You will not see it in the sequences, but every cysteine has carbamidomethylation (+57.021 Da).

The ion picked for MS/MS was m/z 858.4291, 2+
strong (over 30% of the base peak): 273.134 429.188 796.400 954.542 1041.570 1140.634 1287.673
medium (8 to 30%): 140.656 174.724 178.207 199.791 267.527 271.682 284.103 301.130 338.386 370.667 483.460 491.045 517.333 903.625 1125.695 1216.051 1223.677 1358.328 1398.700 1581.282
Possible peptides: {"NWQM[Oxidation]VSGGSVHTVAVK": 0.90}
Mods: oxidation on M4; Calculated monoisotopic mass: 1714.8461 Da; Mass error: -1.4 ppm; Explained intensity: 58%; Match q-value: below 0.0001; Source protein: Regulator of chromosome condensation, RCC1 (Fjoh_1189, A5FKP6); Organism: Flavobacterium johnsoniae
Fragment matches: y5 = 517.333; y10 = 954.542; y11 = 1041.570; y12 = 1140.634; y13 = 1287.673; b2 = 301.130; b3 = 429.188; y13-CH4SO = 1223.677; y14-NH3 = 1398.700; b2-NH3 = 284.103; a2 = 273.134

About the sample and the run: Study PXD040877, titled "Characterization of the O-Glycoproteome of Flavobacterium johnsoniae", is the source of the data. Taxon: Flavobacterium johnsoniae UW101. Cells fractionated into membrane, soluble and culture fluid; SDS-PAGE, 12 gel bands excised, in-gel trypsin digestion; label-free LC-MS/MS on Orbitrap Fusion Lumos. The sample: strain: UW101; extract: SDS-PAGE gel bands, trypsin digest. The enzyme used for digestion was trypsin. MS/MS acquired on Orbitrap Fusion Lumos.